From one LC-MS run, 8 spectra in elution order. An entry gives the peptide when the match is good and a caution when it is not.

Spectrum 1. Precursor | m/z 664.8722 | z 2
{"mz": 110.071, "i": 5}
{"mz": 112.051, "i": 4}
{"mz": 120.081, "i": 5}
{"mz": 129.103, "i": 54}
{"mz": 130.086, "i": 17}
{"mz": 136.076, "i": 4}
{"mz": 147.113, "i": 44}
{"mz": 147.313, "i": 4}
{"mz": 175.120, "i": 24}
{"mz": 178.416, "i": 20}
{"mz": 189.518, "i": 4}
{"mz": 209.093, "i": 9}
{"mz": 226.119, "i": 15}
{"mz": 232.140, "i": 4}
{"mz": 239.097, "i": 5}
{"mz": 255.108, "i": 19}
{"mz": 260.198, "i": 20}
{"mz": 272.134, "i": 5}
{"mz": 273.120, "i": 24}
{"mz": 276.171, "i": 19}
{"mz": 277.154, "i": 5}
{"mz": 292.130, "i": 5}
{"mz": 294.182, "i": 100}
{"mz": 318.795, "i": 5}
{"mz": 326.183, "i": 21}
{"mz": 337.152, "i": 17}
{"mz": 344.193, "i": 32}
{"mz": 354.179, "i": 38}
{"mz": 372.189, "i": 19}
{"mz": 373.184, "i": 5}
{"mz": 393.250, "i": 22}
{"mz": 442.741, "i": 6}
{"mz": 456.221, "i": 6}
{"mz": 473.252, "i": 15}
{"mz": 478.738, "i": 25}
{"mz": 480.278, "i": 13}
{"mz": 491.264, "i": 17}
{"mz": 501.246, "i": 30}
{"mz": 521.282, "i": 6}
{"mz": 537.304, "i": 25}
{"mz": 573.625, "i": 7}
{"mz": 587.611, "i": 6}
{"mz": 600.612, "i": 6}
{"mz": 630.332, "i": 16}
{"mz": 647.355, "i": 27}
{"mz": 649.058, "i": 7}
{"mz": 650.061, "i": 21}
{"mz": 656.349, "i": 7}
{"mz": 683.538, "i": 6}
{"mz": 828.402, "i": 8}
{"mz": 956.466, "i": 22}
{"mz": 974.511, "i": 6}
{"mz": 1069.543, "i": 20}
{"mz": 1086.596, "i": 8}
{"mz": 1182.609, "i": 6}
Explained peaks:
110.071	immonium H
129.103	y1-H2O+
130.086	y1-NH3+
136.076	immonium Y
147.113	y1+
226.119	b2-NH3+
260.198	y2+
478.738	b7++
656.349	precursor-NH3++
828.402	b6+
956.466	b7+
1069.543	b8+
1086.596	y8+
What it could be:
  NKLDH(+57.02)YQILK [0.40]
  NKLD(+57.02)HYQILK [0.30]

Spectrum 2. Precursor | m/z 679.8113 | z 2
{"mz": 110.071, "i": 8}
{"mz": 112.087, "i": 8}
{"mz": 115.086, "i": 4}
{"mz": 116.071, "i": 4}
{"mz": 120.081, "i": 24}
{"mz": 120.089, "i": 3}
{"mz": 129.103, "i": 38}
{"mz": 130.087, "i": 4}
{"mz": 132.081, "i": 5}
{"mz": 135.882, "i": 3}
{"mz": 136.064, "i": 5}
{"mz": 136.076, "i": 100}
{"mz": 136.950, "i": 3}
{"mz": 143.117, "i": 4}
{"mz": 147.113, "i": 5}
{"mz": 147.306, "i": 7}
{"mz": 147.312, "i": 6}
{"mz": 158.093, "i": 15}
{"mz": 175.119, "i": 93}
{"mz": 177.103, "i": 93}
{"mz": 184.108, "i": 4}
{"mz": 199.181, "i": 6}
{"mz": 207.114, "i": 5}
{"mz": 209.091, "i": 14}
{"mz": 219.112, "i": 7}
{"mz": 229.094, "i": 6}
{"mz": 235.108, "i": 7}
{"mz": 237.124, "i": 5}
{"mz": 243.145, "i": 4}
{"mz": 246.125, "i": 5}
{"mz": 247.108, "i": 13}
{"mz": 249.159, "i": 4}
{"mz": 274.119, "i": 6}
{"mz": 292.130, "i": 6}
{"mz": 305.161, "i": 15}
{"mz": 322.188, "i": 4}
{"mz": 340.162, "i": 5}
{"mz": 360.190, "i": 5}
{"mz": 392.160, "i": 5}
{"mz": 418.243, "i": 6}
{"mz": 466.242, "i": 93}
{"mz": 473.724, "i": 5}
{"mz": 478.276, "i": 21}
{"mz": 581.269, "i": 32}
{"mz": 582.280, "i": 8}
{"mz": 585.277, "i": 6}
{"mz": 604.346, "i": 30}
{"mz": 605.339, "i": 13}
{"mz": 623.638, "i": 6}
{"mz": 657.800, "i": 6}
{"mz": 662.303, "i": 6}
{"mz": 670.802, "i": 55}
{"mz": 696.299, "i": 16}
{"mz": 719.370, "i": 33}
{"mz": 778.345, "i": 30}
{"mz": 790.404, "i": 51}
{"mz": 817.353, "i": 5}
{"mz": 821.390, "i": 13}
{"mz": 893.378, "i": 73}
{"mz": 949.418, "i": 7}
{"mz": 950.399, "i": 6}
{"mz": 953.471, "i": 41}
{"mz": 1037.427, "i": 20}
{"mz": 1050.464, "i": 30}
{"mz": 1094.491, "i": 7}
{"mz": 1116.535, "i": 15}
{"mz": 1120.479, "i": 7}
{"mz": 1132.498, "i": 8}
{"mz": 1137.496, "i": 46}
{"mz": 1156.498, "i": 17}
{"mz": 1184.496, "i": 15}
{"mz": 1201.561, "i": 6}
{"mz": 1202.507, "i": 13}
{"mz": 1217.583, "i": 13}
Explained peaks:
112.087	immonium R-NH3
120.081	immonium F
158.093	y1-NH3+
175.119	y1+
177.103	a1+
207.114	internal SF-CO
235.108	internal SF
274.119	b2-H2O+
292.130	b2+
305.161	y2-NH3+
322.188	y2+
466.242	y4+
581.269	y5+
670.802	precursor-H2O++
696.299	y6+
778.345	b6+
893.378	b7+
949.418	y8-NH3+
950.399	b8+
1037.427	b9+
1050.464	y9-NH3+
1137.496	y10-NH3+
1156.498	a10+
1184.496	b10+
What it could be:
  (+57.02)-FSTNRDDGSFR [0.70]

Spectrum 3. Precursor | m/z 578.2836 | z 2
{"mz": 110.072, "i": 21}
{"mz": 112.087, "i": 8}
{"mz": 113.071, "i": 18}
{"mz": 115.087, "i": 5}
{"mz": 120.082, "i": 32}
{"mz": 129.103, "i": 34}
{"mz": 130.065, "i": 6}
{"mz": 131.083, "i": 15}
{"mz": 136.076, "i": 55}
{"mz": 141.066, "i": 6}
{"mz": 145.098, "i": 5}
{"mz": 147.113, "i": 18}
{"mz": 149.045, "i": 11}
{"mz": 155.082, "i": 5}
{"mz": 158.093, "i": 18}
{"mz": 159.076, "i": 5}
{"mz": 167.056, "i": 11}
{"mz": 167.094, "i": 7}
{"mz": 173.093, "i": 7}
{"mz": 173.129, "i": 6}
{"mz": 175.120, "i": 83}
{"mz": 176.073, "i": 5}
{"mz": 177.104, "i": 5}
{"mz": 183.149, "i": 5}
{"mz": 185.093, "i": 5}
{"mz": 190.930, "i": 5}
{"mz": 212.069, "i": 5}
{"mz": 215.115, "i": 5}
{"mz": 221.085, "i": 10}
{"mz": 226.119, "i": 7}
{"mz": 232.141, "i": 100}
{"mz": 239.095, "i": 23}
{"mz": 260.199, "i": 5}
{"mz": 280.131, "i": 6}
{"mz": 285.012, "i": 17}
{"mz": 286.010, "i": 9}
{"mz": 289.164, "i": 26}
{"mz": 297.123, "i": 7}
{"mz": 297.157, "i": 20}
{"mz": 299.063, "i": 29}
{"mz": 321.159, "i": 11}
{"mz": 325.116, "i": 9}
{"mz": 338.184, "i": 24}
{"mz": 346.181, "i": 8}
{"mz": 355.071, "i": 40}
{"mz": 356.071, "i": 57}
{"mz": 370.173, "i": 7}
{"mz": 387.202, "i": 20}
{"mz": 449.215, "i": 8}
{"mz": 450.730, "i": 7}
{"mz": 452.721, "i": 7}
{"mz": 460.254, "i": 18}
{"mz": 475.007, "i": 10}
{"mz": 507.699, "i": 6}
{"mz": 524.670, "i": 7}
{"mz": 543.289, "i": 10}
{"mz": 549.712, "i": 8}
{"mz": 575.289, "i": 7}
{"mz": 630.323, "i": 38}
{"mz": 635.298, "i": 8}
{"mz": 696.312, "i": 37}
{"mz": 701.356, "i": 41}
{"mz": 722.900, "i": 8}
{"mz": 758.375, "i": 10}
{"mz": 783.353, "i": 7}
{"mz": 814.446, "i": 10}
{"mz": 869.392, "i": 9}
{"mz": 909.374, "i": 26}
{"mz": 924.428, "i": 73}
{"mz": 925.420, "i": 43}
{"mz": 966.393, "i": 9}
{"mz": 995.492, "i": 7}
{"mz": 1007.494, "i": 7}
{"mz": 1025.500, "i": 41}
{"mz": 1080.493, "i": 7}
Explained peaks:
112.087	immonium R-NH3
120.082	immonium F
136.076	immonium Y
158.093	y1-NH3+
175.120	y1+
215.115	y2-NH3+
232.141	y2+
460.254	y4+
575.289	y5+
696.312	b5+
924.428	b7+
What it could be:
  FNRYDLN(+0.98)GR [0.95]
Calculated monoisotopic mass: 1154.5469 Da

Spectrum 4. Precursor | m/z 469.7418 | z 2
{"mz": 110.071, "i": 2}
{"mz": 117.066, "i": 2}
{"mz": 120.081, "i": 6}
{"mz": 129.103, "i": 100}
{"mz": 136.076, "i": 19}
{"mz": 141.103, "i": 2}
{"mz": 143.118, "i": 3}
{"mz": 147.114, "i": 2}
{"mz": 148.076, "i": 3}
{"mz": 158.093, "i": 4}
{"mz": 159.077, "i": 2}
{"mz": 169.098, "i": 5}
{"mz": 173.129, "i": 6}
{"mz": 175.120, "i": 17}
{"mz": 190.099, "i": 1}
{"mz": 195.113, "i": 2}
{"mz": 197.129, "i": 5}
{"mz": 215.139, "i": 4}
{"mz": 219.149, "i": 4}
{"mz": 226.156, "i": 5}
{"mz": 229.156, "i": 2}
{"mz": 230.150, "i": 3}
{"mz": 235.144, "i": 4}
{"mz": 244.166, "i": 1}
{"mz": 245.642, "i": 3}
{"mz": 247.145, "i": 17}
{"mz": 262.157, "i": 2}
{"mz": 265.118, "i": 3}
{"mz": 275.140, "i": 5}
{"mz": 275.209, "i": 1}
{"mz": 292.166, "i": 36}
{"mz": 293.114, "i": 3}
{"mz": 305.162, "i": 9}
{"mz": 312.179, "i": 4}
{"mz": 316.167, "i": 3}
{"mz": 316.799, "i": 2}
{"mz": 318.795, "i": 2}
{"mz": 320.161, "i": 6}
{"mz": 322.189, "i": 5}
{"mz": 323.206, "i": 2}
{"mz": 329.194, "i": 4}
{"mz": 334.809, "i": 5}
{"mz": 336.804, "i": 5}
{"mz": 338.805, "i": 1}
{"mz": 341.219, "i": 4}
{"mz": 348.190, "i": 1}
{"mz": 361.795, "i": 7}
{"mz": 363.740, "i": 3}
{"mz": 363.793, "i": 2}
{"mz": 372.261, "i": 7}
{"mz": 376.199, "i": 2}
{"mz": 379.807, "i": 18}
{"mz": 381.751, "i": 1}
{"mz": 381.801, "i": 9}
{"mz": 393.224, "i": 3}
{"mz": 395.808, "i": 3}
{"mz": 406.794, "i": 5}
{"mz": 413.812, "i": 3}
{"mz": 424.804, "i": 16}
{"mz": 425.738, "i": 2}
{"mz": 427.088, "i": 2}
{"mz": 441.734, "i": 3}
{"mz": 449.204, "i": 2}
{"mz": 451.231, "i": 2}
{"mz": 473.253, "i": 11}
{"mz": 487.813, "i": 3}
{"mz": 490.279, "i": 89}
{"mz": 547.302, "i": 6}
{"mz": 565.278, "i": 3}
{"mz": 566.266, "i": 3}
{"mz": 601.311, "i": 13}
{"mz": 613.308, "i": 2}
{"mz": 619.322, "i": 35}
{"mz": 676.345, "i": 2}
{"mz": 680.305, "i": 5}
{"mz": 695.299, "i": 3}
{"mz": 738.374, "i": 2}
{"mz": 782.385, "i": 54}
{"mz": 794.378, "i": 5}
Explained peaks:
120.081	immonium F
129.103	a1+
136.076	immonium Y
141.103	internal PA-CO
158.093	y1-NH3+
169.098	internal PA
175.120	y1+
245.642	y4++
265.118	internal YE-CO
292.166	a2+
293.114	internal YE
305.162	y2-NH3+
316.167	internal PAF
320.161	b2+
322.189	y2+
376.199	y3-NH3+
393.224	y3+
449.204	b3+
473.253	y4-NH3+
490.279	y4+
601.311	y5-H2O+
619.322	y5+
782.385	y6+
What it could be:
  (+57.02)-VYEPAFR [0.85]
Calculated monoisotopic mass: 937.4658 Da

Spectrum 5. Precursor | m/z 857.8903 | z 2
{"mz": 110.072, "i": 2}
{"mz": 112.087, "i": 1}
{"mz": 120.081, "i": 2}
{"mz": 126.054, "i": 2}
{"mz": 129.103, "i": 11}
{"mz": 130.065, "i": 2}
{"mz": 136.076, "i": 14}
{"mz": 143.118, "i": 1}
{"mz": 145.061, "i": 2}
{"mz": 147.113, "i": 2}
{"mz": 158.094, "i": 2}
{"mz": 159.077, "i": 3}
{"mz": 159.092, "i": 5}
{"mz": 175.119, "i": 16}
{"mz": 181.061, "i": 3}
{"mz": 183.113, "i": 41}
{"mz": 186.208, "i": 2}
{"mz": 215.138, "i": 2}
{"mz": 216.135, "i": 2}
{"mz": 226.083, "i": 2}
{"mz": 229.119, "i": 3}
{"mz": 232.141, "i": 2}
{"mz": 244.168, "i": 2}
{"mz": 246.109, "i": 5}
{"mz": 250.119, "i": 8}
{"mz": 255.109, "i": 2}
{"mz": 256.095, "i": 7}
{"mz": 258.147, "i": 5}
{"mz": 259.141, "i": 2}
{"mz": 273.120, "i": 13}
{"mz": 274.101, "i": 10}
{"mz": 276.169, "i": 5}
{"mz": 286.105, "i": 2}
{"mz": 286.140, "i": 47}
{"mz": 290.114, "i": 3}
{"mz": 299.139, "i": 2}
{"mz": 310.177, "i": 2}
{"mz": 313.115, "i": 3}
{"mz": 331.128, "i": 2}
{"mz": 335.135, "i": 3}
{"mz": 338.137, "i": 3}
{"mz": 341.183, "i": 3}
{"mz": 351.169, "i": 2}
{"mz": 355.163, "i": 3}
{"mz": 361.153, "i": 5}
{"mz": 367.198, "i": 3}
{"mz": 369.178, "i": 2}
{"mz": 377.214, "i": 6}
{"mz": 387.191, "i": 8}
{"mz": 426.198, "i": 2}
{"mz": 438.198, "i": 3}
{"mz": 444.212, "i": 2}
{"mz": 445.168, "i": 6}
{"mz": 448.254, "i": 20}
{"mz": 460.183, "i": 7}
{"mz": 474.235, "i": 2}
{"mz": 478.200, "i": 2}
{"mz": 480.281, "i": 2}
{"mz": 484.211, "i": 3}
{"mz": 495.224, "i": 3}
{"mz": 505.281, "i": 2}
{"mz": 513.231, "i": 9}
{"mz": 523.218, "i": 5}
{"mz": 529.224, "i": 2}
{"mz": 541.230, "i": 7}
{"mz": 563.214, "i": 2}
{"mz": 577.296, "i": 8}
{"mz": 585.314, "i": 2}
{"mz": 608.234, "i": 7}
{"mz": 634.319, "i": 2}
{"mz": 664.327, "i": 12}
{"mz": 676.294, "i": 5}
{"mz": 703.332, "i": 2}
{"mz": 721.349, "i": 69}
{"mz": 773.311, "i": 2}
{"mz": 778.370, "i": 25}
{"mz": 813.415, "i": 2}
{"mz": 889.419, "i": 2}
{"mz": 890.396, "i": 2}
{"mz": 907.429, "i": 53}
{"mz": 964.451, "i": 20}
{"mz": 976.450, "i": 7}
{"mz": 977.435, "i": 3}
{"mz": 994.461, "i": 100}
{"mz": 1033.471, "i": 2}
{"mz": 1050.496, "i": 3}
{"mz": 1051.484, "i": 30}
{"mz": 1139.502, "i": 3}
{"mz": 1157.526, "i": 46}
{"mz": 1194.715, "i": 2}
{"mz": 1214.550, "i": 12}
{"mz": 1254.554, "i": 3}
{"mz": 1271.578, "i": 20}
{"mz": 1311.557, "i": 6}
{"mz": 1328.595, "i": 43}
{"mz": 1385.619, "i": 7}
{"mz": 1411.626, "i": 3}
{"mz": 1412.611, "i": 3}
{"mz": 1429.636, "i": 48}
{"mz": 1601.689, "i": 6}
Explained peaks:
112.087	immonium R-NH3
136.076	immonium Y
145.061	internal GS
158.094	y1-NH3+
159.077	internal TG
159.092	immonium W
175.119	y1+
255.109	internal TGN-H2O
258.147	a2+
259.141	y2-NH3+
273.120	internal TGN
276.169	y2+
286.140	b2+
313.115	internal D(+57.02)TG-H2O
331.128	internal D(+57.02)TG
335.135	internal GNY
369.178	b3-H2O+
377.214	y3+
387.191	b3+
426.198	b4-H2O+
444.212	b4+
445.168	internal D(+57.02)TGN
448.254	y4+
460.183	internal WGSE
541.230	b5-NH3+
577.296	y5+
664.327	y6+
703.332	y7-H2O+
721.349	y7+
889.419	y8-H2O+
890.396	y8-NH3+
907.429	y8+
976.450	y9-H2O+
977.435	y9-NH3+
994.461	y9+
1139.502	y10-H2O+
1157.526	y10+
1254.554	y11-NH3+
1271.578	y11+
1311.557	y12-NH3+
1328.595	y12+
1411.626	y13-H2O+
1412.611	y13-NH3+
1429.636	y13+
1601.689	y14+
What it could be:
  LD(+57.02)TGNYSWGSEATTR [0.85]
Calculated monoisotopic mass: 1713.7594 Da

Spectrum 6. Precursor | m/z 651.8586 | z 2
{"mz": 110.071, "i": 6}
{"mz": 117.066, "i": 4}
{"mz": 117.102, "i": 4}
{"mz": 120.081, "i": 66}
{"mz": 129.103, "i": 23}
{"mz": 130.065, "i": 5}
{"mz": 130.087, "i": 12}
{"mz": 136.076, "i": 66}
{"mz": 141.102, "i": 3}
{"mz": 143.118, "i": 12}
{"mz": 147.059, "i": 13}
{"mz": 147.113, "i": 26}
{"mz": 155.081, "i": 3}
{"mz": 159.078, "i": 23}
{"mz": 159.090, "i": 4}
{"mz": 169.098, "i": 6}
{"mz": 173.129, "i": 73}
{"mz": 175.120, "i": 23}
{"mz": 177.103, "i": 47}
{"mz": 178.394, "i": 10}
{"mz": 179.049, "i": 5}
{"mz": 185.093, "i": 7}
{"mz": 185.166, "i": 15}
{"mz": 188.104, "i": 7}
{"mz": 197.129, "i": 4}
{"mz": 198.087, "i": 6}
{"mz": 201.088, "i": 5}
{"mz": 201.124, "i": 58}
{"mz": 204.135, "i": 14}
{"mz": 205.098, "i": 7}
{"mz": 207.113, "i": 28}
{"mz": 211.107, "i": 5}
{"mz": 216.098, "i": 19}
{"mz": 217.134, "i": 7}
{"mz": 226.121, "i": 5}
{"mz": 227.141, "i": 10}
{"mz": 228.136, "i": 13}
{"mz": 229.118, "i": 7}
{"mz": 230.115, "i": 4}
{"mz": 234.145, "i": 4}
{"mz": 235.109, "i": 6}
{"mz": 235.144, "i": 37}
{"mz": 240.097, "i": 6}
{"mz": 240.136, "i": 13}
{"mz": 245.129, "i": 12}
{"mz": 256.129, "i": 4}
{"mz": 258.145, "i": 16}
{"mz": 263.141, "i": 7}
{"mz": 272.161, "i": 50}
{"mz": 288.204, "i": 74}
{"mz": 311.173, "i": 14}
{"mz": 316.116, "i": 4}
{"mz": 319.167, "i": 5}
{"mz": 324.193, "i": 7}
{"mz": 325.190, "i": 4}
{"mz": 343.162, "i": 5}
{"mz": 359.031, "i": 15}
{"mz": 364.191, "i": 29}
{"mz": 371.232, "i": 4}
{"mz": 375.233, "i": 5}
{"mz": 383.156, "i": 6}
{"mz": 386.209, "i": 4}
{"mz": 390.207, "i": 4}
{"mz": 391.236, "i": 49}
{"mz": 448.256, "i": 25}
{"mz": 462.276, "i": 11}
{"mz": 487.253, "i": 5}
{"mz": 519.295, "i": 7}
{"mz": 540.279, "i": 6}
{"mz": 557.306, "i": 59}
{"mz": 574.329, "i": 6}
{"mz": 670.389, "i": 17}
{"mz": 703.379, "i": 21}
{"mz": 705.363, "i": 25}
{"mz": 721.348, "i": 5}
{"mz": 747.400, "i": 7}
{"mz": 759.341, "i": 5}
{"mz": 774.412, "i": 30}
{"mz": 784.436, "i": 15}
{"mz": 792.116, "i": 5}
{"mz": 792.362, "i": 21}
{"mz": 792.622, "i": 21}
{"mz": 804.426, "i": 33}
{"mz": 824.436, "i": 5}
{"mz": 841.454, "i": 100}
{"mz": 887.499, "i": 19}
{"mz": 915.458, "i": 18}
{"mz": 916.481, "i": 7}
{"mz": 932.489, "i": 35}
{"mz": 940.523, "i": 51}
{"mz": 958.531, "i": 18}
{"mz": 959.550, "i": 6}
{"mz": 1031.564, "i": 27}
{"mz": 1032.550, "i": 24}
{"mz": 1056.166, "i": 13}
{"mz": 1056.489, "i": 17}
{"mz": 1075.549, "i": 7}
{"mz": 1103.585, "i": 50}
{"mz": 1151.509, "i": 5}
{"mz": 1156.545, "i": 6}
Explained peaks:
120.081	immonium F
129.103	y1-H2O+
130.087	y1-NH3+
147.113	y1+
159.078	b2+
240.136	internal AAP
272.161	b3+
343.162	internal VD(+57.02)A
371.232	b4+
391.236	y3+
462.276	y4+
705.363	y6+
804.426	y7+
824.436	b8-NH3+
841.454	b8+
915.458	y8-NH3+
932.489	y8+
1031.564	y9+
What it could be:
  SAIVQVD(+57.02)AAPFK [0.70]

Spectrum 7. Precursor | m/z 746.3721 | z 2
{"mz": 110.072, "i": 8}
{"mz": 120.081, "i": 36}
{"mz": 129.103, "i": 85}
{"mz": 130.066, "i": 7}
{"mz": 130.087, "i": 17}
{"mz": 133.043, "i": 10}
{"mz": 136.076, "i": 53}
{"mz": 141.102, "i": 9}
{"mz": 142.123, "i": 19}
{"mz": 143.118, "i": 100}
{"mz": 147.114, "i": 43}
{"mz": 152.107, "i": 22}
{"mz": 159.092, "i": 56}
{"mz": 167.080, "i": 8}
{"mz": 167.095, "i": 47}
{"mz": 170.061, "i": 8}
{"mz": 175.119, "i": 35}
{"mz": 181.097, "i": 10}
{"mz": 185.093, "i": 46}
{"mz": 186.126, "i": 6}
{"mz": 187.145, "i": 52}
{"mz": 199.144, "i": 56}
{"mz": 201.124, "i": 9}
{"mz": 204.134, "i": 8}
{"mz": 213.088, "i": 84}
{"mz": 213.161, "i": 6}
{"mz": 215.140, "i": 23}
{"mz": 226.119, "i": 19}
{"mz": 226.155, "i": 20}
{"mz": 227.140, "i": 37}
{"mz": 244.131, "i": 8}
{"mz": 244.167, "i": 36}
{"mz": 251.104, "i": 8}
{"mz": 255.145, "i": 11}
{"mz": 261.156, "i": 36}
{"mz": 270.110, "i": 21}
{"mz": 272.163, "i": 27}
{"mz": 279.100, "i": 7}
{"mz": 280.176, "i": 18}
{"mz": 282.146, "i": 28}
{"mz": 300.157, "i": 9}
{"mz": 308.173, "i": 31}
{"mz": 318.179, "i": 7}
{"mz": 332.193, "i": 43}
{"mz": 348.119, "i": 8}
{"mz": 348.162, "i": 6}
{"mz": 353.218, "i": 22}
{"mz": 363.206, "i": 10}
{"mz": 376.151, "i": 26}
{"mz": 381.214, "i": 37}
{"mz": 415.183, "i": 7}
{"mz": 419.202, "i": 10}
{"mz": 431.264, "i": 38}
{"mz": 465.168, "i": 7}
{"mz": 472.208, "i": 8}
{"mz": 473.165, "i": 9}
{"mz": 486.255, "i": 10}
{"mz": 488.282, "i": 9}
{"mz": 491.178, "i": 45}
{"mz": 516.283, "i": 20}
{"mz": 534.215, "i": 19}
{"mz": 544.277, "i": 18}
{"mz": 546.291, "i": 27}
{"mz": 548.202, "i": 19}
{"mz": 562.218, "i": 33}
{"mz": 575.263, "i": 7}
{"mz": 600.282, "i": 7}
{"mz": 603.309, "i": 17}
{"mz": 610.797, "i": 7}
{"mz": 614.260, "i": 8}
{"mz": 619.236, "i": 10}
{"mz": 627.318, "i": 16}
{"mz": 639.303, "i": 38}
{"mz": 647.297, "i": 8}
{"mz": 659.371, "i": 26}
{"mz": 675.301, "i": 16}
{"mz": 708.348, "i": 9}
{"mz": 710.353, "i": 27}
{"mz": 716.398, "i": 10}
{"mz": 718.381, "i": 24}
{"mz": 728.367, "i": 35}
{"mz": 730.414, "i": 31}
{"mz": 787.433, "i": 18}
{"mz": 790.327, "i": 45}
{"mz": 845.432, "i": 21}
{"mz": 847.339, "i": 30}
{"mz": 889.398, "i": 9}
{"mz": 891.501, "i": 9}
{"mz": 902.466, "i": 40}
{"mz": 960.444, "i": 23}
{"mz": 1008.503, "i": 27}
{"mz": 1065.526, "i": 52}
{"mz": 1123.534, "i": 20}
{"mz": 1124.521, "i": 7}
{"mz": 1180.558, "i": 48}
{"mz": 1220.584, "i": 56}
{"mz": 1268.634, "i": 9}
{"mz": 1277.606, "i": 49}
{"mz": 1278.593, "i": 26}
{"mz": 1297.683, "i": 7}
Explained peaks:
129.103	y1-H2O+
130.087	y1-NH3+
136.076	immonium Y
143.118	a1+
147.114	y1+
244.131	y2-NH3+
244.167	a2+
261.156	y2+
272.163	b2+
300.157	internal DAL
332.193	y3+
376.151	internal PDY
415.183	internal DALD
431.264	y4+
491.178	internal PDYD
546.291	y5+
562.218	internal PDYDA
610.797	y11++
647.297	b5+
659.371	y6+
675.301	internal PDYDAL
730.414	y7+
845.432	y8+
1008.503	y9+
1123.534	y10+
1220.584	y11+
What it could be:
  (+57.02)-LTPDYDALDVANK [0.20]
  LTPDYD(+57.02)ALDVANK [0.20]
  LTPD(+57.02)YDALDVANK [0.15]
  LTPDYDALD(+57.02)VANK [0.15]

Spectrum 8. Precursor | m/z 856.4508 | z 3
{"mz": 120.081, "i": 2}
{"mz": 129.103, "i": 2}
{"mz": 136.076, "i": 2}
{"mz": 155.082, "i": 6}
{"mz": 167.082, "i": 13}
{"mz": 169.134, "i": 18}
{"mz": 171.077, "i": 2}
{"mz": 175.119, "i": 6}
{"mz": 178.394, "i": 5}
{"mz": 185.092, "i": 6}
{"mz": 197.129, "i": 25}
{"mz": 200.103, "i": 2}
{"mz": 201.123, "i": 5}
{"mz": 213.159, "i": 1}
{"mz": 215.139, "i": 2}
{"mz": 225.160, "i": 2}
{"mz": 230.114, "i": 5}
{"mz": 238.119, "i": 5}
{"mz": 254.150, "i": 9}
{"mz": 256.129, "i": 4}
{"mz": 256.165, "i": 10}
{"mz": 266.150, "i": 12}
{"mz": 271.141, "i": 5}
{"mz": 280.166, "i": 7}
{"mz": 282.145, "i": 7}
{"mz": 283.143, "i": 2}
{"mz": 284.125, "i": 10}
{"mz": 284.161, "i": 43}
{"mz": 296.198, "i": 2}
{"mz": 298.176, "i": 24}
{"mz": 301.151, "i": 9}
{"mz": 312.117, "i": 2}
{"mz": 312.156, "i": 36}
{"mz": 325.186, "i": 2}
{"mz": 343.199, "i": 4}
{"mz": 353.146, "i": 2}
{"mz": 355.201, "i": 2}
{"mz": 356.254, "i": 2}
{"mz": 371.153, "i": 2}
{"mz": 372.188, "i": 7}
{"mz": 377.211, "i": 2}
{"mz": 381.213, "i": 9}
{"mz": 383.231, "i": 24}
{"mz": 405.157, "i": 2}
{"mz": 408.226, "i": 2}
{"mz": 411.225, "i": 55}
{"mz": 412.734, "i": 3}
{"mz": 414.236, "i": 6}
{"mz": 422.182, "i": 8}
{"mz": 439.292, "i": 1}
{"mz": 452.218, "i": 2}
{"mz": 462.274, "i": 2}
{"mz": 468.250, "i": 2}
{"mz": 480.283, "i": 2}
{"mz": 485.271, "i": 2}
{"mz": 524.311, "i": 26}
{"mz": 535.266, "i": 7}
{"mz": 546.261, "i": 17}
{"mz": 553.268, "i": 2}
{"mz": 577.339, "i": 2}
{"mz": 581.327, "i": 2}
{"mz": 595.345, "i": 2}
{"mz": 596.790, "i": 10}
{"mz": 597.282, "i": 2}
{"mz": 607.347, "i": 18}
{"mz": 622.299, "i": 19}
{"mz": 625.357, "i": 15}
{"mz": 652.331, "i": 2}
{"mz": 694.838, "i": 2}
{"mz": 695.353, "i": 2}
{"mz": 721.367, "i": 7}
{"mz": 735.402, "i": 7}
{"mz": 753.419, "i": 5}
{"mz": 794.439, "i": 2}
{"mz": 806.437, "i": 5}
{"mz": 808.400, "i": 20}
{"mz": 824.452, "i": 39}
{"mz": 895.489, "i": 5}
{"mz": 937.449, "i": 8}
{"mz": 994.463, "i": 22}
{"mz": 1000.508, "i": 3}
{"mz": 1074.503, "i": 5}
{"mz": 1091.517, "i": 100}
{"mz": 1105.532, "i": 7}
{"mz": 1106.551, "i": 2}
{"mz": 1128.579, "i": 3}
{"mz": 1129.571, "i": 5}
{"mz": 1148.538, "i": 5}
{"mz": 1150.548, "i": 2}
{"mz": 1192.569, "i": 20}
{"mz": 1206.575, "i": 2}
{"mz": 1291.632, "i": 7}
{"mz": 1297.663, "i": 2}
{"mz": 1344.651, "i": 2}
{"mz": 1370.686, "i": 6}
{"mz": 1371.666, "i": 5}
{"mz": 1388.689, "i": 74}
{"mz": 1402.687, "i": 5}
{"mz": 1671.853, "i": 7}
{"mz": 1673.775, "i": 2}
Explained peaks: no assignments
What it could be: none found

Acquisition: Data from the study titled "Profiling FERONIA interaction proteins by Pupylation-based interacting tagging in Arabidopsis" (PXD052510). Sample species: Arabidopsis thaliana. Enzyme: trypsin. Peptides were fragmented with HCD and the spectra were recorded on Orbitrap Fusion Lumos.